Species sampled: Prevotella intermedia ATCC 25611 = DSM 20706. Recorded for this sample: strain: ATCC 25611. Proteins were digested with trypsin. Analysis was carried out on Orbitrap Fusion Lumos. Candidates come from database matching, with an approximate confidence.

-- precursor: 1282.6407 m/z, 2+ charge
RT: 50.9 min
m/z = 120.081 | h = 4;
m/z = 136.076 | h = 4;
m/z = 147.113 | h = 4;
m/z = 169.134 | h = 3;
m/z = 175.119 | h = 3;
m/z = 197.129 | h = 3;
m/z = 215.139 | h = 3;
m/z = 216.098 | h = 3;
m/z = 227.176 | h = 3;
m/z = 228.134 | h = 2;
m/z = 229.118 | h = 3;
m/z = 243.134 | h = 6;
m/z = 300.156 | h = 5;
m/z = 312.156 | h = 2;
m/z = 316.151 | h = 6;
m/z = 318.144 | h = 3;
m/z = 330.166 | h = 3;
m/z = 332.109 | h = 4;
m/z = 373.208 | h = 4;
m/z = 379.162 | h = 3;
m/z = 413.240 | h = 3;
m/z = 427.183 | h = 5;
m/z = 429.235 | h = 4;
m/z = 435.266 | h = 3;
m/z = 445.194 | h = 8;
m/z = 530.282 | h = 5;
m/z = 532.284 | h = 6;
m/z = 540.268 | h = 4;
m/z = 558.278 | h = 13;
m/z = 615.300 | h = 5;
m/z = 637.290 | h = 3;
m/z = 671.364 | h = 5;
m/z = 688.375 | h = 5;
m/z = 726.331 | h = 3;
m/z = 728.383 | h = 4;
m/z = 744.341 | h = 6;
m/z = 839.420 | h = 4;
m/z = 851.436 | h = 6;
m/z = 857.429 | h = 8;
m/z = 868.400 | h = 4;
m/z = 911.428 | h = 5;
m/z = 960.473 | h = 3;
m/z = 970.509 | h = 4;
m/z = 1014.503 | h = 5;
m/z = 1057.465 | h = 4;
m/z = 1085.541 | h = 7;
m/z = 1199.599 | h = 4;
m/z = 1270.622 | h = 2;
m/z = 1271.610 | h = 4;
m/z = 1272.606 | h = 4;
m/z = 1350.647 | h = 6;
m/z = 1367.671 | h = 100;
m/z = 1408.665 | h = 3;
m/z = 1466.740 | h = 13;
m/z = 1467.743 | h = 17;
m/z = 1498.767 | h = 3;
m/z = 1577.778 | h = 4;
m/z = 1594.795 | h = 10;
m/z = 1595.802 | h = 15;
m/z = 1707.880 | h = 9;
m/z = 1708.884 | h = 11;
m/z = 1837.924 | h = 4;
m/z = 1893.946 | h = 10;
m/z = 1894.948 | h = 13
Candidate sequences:
- IESDLLGELQVPANAYYGVQTQR (confidence 0.90)
Cleavages seen: 17 of 22; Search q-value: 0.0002; Precursor neutral mass: 2563.267 Da
Marked peaks:
m/z = 120.081 | h = 4 | label = unassigned;
m/z = 136.076 | h = 4 | label = immonium Y;
m/z = 147.113 | h = 4 | label = unassigned;
m/z = 169.134 | h = 3 | label = VP-CO internal;
m/z = 175.119 | h = 3 | label = y1;
m/z = 197.129 | h = 3 | label = VP internal;
m/z = 215.139 | h = 3 | label = a2;
m/z = 216.098 | h = 3 | label = unassigned;
m/z = 227.176 | h = 3 | label = LL internal;
m/z = 228.134 | h = 2 | label = QV internal;
m/z = 229.118 | h = 3 | label = DL internal;
m/z = 243.134 | h = 6 | label = b2;
m/z = 300.156 | h = 5 | label = LGE internal;
m/z = 312.156 | h = 2 | label = b3-H2O;
m/z = 316.151 | h = 6 | label = SDL internal;
m/z = 318.144 | h = 3 | label = unassigned;
m/z = 330.166 | h = 3 | label = b3;
m/z = 332.109 | h = 4 | label = ESD internal;
m/z = 373.208 | h = 4 | label = unassigned;
m/z = 379.162 | h = 3 | label = unassigned;
m/z = 413.240 | h = 3 | label = LLGE internal;
m/z = 427.183 | h = 5 | label = b4-H2O;
m/z = 429.235 | h = 4 | label = SDLL internal;
m/z = 435.266 | h = 3 | label = unassigned;
m/z = 445.194 | h = 8 | label = b4;
m/z = 530.282 | h = 5 | label = a5;
m/z = 532.284 | h = 6 | label = y4;
m/z = 540.268 | h = 4 | label = b5-H2O;
m/z = 558.278 | h = 13 | label = b5;
m/z = 615.300 | h = 5 | label = unassigned;
m/z = 637.290 | h = 3 | label = unassigned;
m/z = 671.364 | h = 5 | label = b6;
m/z = 688.375 | h = 5 | label = y6;
m/z = 726.331 | h = 3 | label = unassigned;
m/z = 728.383 | h = 4 | label = b7;
m/z = 744.341 | h = 6 | label = unassigned;
m/z = 839.420 | h = 4 | label = b8-H2O;
m/z = 851.436 | h = 6 | label = y7;
m/z = 857.429 | h = 8 | label = b8;
m/z = 868.400 | h = 4 | label = unassigned;
m/z = 911.428 | h = 5 | label = unassigned;
m/z = 960.473 | h = 3 | label = unassigned;
m/z = 970.509 | h = 4 | label = b9;
m/z = 1014.503 | h = 5 | label = y8;
m/z = 1057.465 | h = 4 | label = unassigned;
m/z = 1085.541 | h = 7 | label = y9;
m/z = 1199.599 | h = 4 | label = unassigned;
m/z = 1270.622 | h = 2 | label = y11;
m/z = 1271.610 | h = 4 | label = unassigned;
m/z = 1272.606 | h = 4 | label = unassigned;
m/z = 1350.647 | h = 6 | label = y12-NH3;
m/z = 1367.671 | h = 100 | label = y12;
m/z = 1408.665 | h = 3 | label = unassigned;
m/z = 1466.740 | h = 13 | label = y13;
m/z = 1467.743 | h = 17 | label = y13+i;
m/z = 1498.767 | h = 3 | label = unassigned;
m/z = 1577.778 | h = 4 | label = y14-NH3;
m/z = 1594.795 | h = 10 | label = y14;
m/z = 1595.802 | h = 15 | label = y14+i;
m/z = 1707.880 | h = 9 | label = y15;
m/z = 1708.884 | h = 11 | label = y15+i;
m/z = 1837.924 | h = 4 | label = unassigned;
m/z = 1893.946 | h = 10 | label = y17;
m/z = 1894.948 | h = 13 | label = y17+i